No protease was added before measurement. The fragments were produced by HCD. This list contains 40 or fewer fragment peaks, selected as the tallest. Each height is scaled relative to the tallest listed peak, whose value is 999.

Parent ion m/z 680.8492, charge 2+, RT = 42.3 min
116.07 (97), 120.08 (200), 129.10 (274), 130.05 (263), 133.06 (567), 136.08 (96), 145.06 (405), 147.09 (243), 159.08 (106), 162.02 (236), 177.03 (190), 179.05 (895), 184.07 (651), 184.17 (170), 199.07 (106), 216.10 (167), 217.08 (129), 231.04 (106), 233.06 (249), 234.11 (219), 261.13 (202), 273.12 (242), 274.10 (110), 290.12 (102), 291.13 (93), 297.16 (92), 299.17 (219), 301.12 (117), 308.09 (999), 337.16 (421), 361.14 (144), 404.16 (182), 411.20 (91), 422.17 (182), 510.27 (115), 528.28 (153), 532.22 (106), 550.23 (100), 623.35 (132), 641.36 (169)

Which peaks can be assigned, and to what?
133.06,y1 +N
234.11,y2 +T
291.13,y3 +G
422.17,y4 +M
550.23,y5 +Q
528.28,b5
641.36,b6 +I
216.10,y2-18
217.08,y2-17
273.12,y3-18
274.10,y3-17
404.16,y4-18
532.22,y5-18
297.16,b3-18
411.20,b4-18
510.27,b5-18
623.35,b6-18
159.08,a2
290.12,int MGT
299.17,int GLQ

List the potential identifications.
EGKNVIGLQMGTN (very strong, 99%)

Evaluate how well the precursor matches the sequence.
Calculated m/z: 680.8481; error: +1.6 ppm.

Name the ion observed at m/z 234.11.
Assignment for m/z 234.11: y2, i.e. the last 2 residues (TN), charge 1+.

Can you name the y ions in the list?
y1, y2, y3, y4 and y5.